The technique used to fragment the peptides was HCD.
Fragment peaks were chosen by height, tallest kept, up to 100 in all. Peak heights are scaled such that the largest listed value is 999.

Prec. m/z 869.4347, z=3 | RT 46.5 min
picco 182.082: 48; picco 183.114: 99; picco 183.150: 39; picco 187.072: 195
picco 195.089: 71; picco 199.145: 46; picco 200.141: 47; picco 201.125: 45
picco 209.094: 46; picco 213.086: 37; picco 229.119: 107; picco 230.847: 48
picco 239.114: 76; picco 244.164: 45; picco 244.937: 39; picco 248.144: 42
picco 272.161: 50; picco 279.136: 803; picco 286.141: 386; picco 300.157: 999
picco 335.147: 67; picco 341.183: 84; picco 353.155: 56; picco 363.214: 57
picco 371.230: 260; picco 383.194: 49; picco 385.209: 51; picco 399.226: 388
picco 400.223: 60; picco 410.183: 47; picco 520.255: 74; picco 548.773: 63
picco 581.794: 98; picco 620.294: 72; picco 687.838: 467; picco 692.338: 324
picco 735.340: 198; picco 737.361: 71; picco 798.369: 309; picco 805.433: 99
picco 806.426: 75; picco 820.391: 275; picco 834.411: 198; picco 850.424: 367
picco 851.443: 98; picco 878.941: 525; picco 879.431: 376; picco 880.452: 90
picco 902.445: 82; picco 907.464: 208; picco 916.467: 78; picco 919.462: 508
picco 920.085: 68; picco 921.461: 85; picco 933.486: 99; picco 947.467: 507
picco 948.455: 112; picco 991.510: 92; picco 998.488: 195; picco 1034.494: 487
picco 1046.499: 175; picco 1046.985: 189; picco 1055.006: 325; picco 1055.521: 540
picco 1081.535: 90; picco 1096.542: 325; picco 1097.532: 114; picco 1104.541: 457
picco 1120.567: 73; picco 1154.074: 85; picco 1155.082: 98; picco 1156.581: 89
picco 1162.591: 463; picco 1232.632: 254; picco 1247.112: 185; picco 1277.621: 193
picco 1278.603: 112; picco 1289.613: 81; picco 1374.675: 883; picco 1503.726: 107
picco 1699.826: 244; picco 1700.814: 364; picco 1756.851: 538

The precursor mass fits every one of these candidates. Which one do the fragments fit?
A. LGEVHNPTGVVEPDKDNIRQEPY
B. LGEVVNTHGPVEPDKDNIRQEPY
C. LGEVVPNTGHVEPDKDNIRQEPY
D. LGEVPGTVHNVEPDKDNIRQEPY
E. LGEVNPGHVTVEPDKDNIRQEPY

Answer: B

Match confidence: confident, 99%
Assigned peaks: 182.082 y1 +Y, 279.136 y2 +P, 692.338 y5 +RQE, 805.433 y6 +I, 919.462 y7 +N, 1034.494 y8 +D, 1162.591 y9 +K, 581.794 y9++, 1277.621 y10 +D, 1374.675 y11 +P, 687.838 y11++, 1503.726 y12 +E, 1699.826 y14 +PV, 850.424 y14++, 1756.851 y15 +G, 878.941 y15++, 947.467 y16++ +H, 1055.006 y18++ +NT, 1104.541 y19++ +V, 1154.074 y20++ +V, 1247.112 y22++ +GE, 300.157 b3 +LGE, 399.226 b4 +V, 907.464 b9, 1232.632 b12 +PVE, 902.445 y7-NH3, 1046.499 y18-NH3++, 272.161 a3, 371.230 a4, 187.072 int GE, 195.089 int HG, 199.145 int VV, 201.125 int EV-CO, 213.086 int PD, 229.119 int EV, 239.114 int TH, 286.141 int GEV, 341.183 int PDK, 383.194 int GPVE, 385.209 int GEVV, 410.183 int NTHG